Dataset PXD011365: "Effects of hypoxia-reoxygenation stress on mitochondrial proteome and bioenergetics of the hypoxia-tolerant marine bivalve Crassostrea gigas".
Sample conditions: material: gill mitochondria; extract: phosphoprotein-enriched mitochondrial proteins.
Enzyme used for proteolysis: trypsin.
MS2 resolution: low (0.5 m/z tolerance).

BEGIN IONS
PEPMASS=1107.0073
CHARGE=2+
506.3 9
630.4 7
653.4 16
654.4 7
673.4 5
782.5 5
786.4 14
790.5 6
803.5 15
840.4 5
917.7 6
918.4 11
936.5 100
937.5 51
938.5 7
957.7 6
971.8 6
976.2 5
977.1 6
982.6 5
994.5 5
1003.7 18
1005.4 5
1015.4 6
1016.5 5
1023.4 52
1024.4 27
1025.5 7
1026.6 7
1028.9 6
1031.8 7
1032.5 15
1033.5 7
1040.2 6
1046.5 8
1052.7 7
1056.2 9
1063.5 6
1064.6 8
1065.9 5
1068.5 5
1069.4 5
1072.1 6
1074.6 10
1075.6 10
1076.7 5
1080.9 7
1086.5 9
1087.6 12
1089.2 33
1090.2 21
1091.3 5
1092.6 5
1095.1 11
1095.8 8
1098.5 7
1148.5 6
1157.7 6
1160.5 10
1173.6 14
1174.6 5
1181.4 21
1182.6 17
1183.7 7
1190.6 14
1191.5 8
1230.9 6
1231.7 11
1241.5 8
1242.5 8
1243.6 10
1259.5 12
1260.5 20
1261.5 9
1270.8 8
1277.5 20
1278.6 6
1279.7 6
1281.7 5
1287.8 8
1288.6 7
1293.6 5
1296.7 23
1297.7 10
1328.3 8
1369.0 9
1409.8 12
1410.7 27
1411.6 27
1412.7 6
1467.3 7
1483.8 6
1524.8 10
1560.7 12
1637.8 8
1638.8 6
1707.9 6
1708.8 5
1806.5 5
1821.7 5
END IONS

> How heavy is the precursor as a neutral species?
That works out to 2212.000 Da: (m/z − 1.00728) × 2.

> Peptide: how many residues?
20 amino acid residues.

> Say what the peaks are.
506.3 (y4), 653.4 (y5), 654.4 (y5 13C), 673.4 (b6-NH3), 782.5 (y6), 786.4 (b7-NH3), 803.5 (b7), 918.4 (y8-H2O), 936.5 (y8), 937.5 (y8 13C), 1005.4 (y9-H2O), 1015.4 (b9-NH3), 1016.5 (b9-NH3 13C), 1023.4 (y9), 1024.4 (y9 13C), 1032.5 (b9), 1033.5 (b9 13C), 1086.5 (b10-NH3), 1092.6 (y10-H2O), 1173.6 (b11-NH3), 1174.6 (b11-NH3 13C), 1181.4 (y11), 1182.6 (y11 13C), 1190.6 (b11), 1191.5 (b11 13C), 1259.5 (b12-H2O), 1260.5 (b12-NH3), 1261.5 (b12-NH3 13C), 1277.5 (b12), 1296.7 (y12), 1297.7 (y12 13C), 1410.7 (y13), 1411.6 (y13 13C), 1560.7 (b15), 1637.8 (y15), 1638.8 (y15 13C), 1707.9 (b16), 1708.8 (b16 13C)

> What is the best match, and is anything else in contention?
ALDFENLNDASSPGEFLMDK
Estimated probability: 99%
Competing matches: none close

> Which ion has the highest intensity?
Assignment for m/z 936.5: y8, i.e. the last 8 residues (PGEFLMDK), charge 1+.

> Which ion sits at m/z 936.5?
That peak, m/z 936.5, is y8: the last 8 residues (PGEFLMDK), charge 1+.

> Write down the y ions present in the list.
y4, y5, y6, y8, y9, y11, y12, y13 and y15.

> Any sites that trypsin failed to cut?
Count: 0.